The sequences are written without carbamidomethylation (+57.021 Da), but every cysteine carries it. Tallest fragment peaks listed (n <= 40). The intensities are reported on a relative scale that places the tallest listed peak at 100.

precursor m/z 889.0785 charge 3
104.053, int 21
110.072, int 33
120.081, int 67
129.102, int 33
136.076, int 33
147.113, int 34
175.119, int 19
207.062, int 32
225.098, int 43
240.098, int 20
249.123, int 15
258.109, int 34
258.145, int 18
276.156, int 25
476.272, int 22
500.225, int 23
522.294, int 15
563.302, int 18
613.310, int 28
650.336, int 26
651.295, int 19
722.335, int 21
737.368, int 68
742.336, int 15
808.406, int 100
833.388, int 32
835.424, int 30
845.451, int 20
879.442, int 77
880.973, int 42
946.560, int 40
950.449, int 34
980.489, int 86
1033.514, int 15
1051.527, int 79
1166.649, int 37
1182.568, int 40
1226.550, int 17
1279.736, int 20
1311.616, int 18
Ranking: {"KLCYVALDFEN(deam)EMATAASSSSLEK": 0.85, "anything else": 0.15}
PTMs: deamidation on N11 | Theoretical neutral mass: 2664.2299 Da | Error: -6.1 ppm | Cleavages seen: 12 of 23 | Residues the ladder does not order: K1-N11, S21-L22
Marked peaks: 104.053 [imm. M]; 120.081 [imm. F]; 129.102 [y1-H2O]; 136.076 [imm. Y]; 147.113 [y1]; 258.145 [y2-H2O]; 276.156 [y2]; 476.272 [y4]; 563.302 [y5]; 650.336 [y6]; 737.368 [y7]; 742.336 [b12^2]; 808.406 [y8]; 879.442 [y9]; 980.489 [y10]; 1033.514 [y11-H2O]; 1051.527 [y11]; 1182.568 [y12]; 1311.616 [y13]

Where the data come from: The sample material stems from Homo sapiens. Sample details: material: kidney tissue; method: LC-MS/MS, Q Exactive HF. Fragmentation = HCD.